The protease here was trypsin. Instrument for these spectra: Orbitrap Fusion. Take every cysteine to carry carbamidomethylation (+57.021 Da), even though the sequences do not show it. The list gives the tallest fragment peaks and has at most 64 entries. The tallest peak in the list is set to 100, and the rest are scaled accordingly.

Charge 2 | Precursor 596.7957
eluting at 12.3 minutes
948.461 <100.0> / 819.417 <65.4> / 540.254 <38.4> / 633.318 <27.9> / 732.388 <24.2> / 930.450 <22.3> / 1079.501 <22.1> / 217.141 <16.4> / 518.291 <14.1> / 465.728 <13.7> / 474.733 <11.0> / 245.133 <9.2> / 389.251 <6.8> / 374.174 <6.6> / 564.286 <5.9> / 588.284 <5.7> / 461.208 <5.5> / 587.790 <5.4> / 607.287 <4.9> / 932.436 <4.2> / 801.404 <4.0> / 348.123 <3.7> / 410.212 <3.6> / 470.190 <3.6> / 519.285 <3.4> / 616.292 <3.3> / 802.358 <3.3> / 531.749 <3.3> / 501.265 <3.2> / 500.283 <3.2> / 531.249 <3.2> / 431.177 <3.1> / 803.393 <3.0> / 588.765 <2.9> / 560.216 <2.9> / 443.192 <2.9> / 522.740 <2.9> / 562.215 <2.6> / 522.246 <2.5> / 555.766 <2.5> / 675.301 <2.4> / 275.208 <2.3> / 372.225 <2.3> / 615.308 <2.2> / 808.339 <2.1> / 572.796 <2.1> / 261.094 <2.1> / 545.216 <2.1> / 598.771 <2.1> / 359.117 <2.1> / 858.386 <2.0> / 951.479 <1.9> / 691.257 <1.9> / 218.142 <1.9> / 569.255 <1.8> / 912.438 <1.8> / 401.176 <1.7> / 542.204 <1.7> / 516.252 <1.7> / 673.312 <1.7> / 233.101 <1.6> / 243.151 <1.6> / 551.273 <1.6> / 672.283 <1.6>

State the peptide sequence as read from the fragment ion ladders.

Converting the precursor at m/z 596.7957 (2+) to neutral mass gives 1191.577 Da.

y series, read from the C-terminus, starting from water plus a proton (19.018):
y2 275.208: +256.190 = perhaps K + K
y3 389.251: +114.043 = N
y4 518.291: +129.040 = E
y5 633.318: +115.027 = D
y6 732.388: +99.070 = V
y7 819.417: +87.029 = S
y8 948.461: +129.044 = E
y9 1079.501: +131.040 = M
Remainder from the last y ion to MH+: 113.08 = L/I

b ladder, starting at 1.007 for a proton, read from the N-terminus:
b2 245.133: +244.126 = possibly F + P, or L/I + M (order not shown)
b3 374.174: +129.041 = E
b4 461.208: +87.034 = S
b6 675.301: +214.093 = possibly D + V (order not shown)

Result: LMESVDEN[256.190], incomplete where a mass is shown. Each L may be isoleucine.

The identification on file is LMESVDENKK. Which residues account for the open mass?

256.190 Da is KK, whose residues add up to 256.190.
Peptide mass: 1191.581 Da (calculated).

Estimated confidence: high, 99%
Peak assignments:
b2 245.13
y2 275.21
int. MES 348.12
int. DEN 359.12
y3-NH3 372.23
b3 374.17
y3 389.25
y7²⁺ 410.21
int. ESVD 431.18
b4-H2O 443.19
b4 461.21
y8-H2O²⁺ 465.73
y8²⁺ 474.73
y4-H2O 500.28
y4-NH3 501.27
y4 518.29
y9-H2O²⁺ 531.25
y9-H2O²⁺ M+1 531.75
y9²⁺ 540.25
precursor-H2O²⁺ 587.79
precursor-NH3²⁺ 588.28
y5-H2O 615.31
y5-NH3 616.29
y5 633.32
b6 675.30
y6 732.39
y7-H2O 801.40
y7 819.42
y8-H2O 930.45
y8 948.46
y9 1079.50